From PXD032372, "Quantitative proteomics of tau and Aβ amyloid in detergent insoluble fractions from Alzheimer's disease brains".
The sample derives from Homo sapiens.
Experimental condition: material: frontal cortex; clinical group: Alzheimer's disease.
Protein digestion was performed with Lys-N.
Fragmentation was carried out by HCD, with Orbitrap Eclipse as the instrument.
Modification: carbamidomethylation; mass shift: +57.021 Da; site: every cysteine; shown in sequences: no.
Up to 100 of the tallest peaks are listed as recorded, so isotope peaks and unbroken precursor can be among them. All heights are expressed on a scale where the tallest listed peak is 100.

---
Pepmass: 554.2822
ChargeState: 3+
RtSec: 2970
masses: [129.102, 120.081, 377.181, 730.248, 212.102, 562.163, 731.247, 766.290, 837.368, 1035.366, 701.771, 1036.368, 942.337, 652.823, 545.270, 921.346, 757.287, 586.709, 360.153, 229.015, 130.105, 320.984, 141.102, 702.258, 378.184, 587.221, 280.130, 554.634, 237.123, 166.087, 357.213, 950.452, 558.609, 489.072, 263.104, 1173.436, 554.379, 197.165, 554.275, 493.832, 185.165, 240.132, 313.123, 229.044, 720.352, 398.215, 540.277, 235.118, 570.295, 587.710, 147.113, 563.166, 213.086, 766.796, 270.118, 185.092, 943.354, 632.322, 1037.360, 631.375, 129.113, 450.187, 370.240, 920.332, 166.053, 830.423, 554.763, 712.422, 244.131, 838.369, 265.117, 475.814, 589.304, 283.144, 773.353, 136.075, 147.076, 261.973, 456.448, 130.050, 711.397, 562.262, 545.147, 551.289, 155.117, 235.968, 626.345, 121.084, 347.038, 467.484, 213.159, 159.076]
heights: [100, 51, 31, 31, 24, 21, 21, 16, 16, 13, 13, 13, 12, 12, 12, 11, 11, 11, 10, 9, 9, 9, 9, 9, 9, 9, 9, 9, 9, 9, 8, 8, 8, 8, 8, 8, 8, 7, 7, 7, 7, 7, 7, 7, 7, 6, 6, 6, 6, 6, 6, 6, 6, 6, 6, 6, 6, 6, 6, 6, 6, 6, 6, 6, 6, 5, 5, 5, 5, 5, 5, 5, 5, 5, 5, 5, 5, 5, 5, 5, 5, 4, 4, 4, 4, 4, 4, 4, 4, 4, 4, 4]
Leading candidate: KIDPEKLSVNSHFM[+15.9949] (confidence 90%)
PTMs: oxidation on M14; Chemical formula: C73H117N19O23S; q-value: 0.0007; Observed mass: 1659.825 Da; Order taken from the database: K1-D3, P4-K6, S8-S11
Matched peaks:
imm F 120.081
y7 837.368
y11(2+) 652.823
b3 357.213
y8 950.452
y2 313.123
y3 450.187
y1 166.053
y7 iso1 838.369
b6 711.397
imm F iso1 121.084